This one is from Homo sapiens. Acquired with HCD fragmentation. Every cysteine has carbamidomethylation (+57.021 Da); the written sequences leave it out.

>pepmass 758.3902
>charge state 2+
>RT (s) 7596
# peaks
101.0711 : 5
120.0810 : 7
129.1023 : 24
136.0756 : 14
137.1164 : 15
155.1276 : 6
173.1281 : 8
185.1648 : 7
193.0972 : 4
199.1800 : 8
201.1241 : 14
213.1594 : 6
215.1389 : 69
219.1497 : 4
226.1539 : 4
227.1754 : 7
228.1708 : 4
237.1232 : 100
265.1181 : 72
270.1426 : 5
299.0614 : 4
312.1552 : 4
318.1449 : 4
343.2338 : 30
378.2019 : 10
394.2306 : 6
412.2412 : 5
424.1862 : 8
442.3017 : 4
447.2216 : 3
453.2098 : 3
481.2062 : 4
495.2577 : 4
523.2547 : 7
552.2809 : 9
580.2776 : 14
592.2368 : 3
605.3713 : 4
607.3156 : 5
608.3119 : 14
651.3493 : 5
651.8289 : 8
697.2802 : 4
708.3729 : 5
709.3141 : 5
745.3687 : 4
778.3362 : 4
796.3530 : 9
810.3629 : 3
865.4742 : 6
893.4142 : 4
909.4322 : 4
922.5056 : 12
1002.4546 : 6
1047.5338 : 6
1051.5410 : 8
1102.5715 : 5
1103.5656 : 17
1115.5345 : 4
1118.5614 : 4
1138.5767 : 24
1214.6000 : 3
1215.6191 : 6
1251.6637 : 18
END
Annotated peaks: 215.1389 = y2 +PV, 343.2338 = y3 +K, 442.3017 = y4 +V, 605.3713 = y5 +Y, 865.4742 = y7 +PY, 922.5056 = y8 +G, 1051.5410 = y9 +E, 1138.5767 = y10 +S, 1251.6637 = y11 +L, 265.1181 = b2 +TY, 378.2019 = b3 +L, 447.2216 = b4-H2O, 237.1232 = a2, 173.1281 = internal LS-CO, 201.1241 = internal LS, 226.1539 = internal KP, 228.1708 = internal VK, 318.1449 = internal GPY, 424.1862 = internal PYY, 481.2062 = internal GPYY, 523.2547 = internal PYYV, 651.3493 = internal PYYVK, 136.0756 = immonium Y
Top candidate: TYLSEGPYYVKPV - confident
Modifications: none; Elemental formula: C73H106N14O21; Calculated mass: 1514.7657 Da; Precursor error: +0.1 ppm; Cleavages seen: 9 of 12; Protein: 26S proteasome non-ATPase regulatory subunit 5 (PSMD5, Q16401); Protein positions: 483-495; Protein's organism: Homo sapiens; Observed mass: 1514.766 Da; Order not shown by the fragments: T1-Y2, P7-Y8, P12-V13